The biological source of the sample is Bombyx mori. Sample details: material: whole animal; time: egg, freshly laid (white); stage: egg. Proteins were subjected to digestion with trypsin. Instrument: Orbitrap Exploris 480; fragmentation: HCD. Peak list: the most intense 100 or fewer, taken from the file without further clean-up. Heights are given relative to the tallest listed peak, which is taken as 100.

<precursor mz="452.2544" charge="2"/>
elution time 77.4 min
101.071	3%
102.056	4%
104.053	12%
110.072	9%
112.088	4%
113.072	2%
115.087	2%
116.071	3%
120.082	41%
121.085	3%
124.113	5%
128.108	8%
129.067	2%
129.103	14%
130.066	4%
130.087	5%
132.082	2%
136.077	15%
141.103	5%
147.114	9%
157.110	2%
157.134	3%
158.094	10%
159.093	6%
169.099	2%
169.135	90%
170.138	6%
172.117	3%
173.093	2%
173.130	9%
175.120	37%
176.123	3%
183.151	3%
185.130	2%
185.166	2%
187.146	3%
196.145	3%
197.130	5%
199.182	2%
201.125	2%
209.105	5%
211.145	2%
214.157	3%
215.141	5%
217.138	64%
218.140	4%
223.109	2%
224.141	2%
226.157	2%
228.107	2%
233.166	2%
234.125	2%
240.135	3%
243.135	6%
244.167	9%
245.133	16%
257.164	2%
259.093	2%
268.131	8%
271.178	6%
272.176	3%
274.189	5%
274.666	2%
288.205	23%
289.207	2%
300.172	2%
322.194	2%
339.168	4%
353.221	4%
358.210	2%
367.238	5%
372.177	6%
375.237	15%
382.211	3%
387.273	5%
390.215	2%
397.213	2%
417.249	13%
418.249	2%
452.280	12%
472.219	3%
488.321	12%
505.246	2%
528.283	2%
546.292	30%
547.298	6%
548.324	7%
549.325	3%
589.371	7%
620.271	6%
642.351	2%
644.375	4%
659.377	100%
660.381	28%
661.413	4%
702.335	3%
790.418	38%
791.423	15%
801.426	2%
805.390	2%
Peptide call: LMLEELR
Certainty: 99%
Theoretical neutral mass: 902.4895 Da; Error: +5.2 ppm; Explained intensity: 50%; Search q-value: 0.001; From protein: RNA-splicing ligase RtcB homolog (101739631, A0A8R2AGW5); Species: Bombyx mori; Precursor neutral mass: 902.494 Da; Order not fixed by the main ion series: none
Assigned peaks: 659.377 = y5, 217.138 = a2, 790.418 = y6, 175.120 = y1, 546.292 = y4, 660.381 = y5 13C, 288.205 = y2, 245.133 = b2, 791.423 = y6 13C, 417.249 = y3, 104.053 = immonium M, 158.094 = y1-NH3, 547.298 = y4 13C, 243.135 = LE internal, 372.177 = LEE internal, 271.178 = y2-NH3, 215.141 = LE-CO internal, 218.140 = a2 13C, 112.088 = immonium R-NH3, 102.056 = immonium E, 176.123 = y1 13C, 528.283 = y4-H2O, 642.351 = y5-NH3, 289.207 = y2 13C, 259.093 = EE internal, 418.249 = y3 13C, 157.110 = y1-H2O
Likely co-fragmented peptide: KFNDDFTLTVR/3 at m/z 452.57, with 274.189 = y2, 375.237 = y3, 390.215 = b3, 488.321 = y4, 505.246 = b4, 589.371 = y5, 620.271 = b5